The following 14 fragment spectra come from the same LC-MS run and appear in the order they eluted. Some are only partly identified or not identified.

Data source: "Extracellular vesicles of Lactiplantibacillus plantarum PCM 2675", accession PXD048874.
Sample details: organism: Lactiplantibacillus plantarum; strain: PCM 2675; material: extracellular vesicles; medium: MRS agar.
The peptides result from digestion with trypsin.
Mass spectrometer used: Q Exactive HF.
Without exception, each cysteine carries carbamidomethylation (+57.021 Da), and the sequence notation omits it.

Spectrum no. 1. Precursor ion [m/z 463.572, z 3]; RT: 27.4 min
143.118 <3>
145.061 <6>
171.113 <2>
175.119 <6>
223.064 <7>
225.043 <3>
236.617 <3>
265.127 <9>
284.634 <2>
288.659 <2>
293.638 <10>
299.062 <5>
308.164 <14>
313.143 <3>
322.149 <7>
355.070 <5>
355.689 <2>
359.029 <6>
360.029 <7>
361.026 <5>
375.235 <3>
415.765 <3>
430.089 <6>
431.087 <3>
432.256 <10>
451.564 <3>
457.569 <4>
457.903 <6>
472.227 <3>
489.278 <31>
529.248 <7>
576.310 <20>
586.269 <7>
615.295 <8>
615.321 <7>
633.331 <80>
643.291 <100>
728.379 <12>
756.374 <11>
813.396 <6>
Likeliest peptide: no reliable match

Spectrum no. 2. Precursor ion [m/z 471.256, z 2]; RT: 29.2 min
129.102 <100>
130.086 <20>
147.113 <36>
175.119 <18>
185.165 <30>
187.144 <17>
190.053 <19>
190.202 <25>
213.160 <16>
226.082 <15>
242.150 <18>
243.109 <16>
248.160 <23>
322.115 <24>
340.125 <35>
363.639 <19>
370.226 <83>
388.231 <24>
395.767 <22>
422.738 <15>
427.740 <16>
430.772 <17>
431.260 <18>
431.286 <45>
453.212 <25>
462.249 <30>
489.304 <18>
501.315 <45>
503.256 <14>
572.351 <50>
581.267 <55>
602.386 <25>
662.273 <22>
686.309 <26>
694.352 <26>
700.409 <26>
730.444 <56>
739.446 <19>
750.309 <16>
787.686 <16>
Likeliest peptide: SDHLQITK
Match probability: 0.98
Matched intensity: 47% | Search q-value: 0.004
Annotated peaks: 129.102 y1-H2O+, 130.086 y1-NH3+, 147.113 y1+, 248.160 y2+, 322.115 b3-H2O+, 340.125 b3+, 370.226 y6++, 427.740 y7++, 453.212 b4+, 462.249 precursor-H2O++, 489.304 y4+, 581.267 b5+, 602.386 y5+, 694.352 b6+, 739.446 y6+

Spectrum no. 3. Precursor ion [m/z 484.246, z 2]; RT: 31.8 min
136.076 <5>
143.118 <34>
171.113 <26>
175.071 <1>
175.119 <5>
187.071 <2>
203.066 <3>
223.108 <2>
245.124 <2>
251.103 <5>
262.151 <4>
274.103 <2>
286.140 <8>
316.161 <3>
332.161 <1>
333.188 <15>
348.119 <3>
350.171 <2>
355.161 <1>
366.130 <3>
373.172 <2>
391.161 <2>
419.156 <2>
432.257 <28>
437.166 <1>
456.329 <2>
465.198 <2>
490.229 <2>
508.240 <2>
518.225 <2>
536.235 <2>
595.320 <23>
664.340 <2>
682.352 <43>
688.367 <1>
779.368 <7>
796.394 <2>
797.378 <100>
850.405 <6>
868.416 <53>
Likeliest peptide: unknown
A peptide near this m/z would explain some peaks: VANSYVASR (2+), giving 171.113 b2+, 175.119 y1+, 262.151 y2+, 333.188 y3+, 432.257 y4+, 595.320 y5+, 682.352 y6+, 796.394 y7+

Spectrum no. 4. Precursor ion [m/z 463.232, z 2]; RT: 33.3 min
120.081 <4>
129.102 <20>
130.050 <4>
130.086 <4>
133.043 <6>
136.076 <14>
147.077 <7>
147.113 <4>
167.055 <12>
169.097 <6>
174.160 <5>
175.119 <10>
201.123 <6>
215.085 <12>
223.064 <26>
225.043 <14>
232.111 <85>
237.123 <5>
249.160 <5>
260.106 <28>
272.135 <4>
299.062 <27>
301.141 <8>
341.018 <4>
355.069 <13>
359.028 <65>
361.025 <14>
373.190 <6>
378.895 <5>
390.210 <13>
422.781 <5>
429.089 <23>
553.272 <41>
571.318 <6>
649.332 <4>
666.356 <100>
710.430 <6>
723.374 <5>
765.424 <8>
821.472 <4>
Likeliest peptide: CVIYTNR
Match probability: 0.85
Matched intensity: 50% | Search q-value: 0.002
Annotated peaks: 133.043 a1+, 136.076 immonium Y, 175.119 y1+, 232.111 a2+, 260.106 b2+, 272.135 y2-NH3+, 373.190 b3+, 390.210 y3+, 553.272 y4+, 649.332 y5-NH3+, 666.356 y5+, 765.424 y6+

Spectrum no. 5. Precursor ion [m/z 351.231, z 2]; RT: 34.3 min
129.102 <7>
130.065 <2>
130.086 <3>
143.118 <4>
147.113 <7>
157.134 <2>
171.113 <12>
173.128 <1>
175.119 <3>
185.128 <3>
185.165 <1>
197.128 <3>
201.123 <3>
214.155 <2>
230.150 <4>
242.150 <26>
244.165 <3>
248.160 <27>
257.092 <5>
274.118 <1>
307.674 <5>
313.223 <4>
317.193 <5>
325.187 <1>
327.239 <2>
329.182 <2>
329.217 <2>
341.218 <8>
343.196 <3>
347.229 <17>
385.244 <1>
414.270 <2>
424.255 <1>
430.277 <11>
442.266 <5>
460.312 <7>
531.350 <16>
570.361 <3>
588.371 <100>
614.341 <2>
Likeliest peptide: IGAIVTK
Match probability: 0.98
Matched intensity: 80% | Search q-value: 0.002
Annotated peaks: 129.102 y1-H2O+, 130.086 y1-NH3+, 143.118 a2+, 147.113 y1+, 157.134 internal AI-CO, 171.113 b2+, 173.128 internal VT-CO, 185.128 internal AI, 201.123 internal VT, 214.155 a3+, 230.150 y2-H2O+, 242.150 b3+, 248.160 y2+, 329.217 y3-H2O+, 341.218 internal GAIV, 347.229 y3+, 385.244 internal AIVT, 460.312 y4+, 531.350 y5+, 570.361 y6-H2O+, 588.371 y6+

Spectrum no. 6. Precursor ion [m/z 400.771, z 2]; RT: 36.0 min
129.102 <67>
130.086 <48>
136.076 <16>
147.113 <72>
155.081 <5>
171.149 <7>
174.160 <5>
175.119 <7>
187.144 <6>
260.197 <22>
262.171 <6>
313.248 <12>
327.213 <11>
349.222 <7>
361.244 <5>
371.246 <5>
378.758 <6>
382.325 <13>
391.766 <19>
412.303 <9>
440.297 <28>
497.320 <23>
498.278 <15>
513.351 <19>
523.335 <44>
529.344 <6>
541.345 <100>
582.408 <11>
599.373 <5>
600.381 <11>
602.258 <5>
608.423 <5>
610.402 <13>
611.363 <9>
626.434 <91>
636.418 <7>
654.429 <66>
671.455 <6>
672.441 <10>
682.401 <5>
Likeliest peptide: none found

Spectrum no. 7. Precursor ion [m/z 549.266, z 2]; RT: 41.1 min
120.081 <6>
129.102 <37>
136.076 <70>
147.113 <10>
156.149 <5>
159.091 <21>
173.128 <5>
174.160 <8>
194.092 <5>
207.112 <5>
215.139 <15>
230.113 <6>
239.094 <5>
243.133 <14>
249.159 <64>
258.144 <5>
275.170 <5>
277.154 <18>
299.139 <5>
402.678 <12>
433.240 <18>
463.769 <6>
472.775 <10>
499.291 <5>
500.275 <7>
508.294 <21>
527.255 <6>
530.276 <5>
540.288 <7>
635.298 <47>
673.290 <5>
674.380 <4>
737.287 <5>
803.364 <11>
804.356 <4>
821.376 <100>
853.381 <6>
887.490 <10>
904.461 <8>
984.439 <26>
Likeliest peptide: IYWSDGTQK
Match probability: 0.95
Matched intensity: 72% | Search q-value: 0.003
Annotated peaks: 129.102 y1-H2O+, 136.076 immonium Y, 147.113 y1+, 159.091 immonium W, 230.113 internal TQ, 249.159 a2+, 258.144 y2-NH3+, 275.170 y2+, 277.154 b2+, 402.678 y7-NH3++, 433.240 y4+, 635.298 y6+, 803.364 y7-H2O+, 804.356 y7-NH3+, 821.376 y7+, 984.439 y8+

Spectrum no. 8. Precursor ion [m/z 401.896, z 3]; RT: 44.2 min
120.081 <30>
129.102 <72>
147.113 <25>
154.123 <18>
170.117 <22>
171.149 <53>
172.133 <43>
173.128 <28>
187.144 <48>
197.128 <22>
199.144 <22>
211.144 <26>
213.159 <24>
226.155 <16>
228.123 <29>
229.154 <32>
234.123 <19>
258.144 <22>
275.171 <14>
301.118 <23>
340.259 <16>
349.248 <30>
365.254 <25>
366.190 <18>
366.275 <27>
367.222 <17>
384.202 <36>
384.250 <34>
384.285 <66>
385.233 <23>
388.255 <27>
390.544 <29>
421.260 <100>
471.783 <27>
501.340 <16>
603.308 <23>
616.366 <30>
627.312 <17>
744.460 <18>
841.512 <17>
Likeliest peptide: NFTPKDILQK
Match probability: 0.99
Matched intensity: 35% | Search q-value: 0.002
Annotated peaks: 120.081 immonium F, 129.102 y1-H2O+, 147.113 y1+, 234.123 a2+, 258.144 y2-NH3+, 275.171 y2+, 388.255 y3+, 421.260 y7++, 471.783 y8++, 501.340 y4+, 616.366 y5+, 744.460 y6+, 841.512 y7+

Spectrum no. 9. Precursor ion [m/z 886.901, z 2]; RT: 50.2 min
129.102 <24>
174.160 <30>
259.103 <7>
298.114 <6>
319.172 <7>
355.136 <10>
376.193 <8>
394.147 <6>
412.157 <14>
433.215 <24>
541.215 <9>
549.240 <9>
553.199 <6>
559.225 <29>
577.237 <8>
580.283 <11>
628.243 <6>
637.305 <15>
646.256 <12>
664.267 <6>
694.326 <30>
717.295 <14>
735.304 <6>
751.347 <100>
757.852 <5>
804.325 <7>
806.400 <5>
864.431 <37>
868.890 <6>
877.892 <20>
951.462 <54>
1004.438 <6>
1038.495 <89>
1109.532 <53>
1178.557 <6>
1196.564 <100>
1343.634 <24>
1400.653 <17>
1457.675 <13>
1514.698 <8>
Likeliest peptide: no reliable match

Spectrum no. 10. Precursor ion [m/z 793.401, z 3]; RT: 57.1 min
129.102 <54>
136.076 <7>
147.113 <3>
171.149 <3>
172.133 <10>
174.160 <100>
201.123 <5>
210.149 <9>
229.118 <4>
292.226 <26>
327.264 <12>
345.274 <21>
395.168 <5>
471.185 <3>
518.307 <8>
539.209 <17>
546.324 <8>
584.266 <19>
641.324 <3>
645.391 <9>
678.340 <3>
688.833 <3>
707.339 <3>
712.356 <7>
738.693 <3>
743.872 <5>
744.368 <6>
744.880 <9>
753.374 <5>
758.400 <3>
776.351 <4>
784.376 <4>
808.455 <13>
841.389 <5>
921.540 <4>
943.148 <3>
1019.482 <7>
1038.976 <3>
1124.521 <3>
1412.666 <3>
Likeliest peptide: no confident match

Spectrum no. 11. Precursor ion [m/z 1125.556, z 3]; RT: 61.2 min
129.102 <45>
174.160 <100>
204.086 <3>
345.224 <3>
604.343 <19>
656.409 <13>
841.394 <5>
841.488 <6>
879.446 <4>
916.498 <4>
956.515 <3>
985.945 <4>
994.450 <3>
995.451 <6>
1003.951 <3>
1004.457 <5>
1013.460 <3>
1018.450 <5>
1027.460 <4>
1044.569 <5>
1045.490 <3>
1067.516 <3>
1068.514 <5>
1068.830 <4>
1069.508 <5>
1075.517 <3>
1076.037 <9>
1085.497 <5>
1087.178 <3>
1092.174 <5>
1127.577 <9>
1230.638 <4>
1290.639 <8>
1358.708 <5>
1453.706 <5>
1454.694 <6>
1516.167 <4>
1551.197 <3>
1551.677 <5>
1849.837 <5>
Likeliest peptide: no confident match

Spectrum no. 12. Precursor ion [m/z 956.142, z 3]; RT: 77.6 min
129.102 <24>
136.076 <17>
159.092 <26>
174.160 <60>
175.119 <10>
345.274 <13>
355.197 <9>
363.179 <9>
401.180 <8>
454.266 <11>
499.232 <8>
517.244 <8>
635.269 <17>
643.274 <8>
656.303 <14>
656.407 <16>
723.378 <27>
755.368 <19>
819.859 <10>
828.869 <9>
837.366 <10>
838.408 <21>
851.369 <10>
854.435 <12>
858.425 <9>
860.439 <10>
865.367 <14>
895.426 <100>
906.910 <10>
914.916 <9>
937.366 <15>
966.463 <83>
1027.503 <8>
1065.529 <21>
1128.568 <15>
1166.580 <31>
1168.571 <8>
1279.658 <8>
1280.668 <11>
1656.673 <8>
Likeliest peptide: unknown

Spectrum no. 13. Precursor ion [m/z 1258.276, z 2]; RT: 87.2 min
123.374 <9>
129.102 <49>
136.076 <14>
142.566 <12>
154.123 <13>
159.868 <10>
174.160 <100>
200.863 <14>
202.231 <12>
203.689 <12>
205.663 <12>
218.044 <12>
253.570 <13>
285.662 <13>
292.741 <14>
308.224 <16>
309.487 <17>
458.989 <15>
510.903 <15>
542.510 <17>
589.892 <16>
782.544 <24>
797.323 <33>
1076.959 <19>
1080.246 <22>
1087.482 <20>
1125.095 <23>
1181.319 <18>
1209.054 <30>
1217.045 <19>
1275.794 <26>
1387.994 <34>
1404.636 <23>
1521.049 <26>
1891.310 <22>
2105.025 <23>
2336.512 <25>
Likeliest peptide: no reliable match

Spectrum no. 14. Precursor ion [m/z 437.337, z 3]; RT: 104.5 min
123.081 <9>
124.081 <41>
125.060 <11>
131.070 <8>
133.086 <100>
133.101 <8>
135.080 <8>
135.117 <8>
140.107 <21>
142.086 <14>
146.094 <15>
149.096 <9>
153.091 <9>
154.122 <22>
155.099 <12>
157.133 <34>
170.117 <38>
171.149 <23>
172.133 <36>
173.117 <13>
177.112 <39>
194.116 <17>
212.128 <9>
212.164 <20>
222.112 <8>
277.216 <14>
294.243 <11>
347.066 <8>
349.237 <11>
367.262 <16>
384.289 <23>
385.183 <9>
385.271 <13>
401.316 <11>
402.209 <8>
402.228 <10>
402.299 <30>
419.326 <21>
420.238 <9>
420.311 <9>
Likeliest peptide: unassigned